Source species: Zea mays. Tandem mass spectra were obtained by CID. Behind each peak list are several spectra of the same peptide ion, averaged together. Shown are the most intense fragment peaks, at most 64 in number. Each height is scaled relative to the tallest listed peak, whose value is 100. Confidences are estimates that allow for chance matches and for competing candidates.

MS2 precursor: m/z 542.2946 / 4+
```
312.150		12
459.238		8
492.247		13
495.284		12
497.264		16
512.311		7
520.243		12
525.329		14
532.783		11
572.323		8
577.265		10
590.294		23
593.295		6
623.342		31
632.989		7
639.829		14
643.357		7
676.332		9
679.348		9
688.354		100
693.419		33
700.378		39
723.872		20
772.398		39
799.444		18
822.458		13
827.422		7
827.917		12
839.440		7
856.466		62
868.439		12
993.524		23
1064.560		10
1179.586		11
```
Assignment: VVAPQQPAPVDAHGVGAFHIR
Estimated confidence: very strong
Not ruled out: nothing close
Modified residues: none
Elemental formula: C98H152N30O26
Bonds covered: 14 of 20
Peaks accounted for: y_4+ = 572.32; y_5+ = 643.36; y_6+ = 700.38; y_7+ = 799.44; y_8+ = 856.47; y_9+ = 993.52; y_9++ = 497.26; y_10+ = 1064.56; y_10++ = 532.78; y_11+ = 1179.59; y_11++ = 590.29; y_12++ = 639.83; y_13++ = 688.35; y_13+++ = 459.24; y_14++ = 723.87; y_15++ = 772.40; y_18+++ = 632.99; b_5+ = 495.28; b_6+ = 623.34; y_8-NH3+ = 839.44; y_13-H2O++ = 679.35; y_16-H2O++ = 827.42; y_16-NH3++ = 827.92; int. PVD = 312.15; int. PVDAH = 520.24; int. PVDAHG = 577.27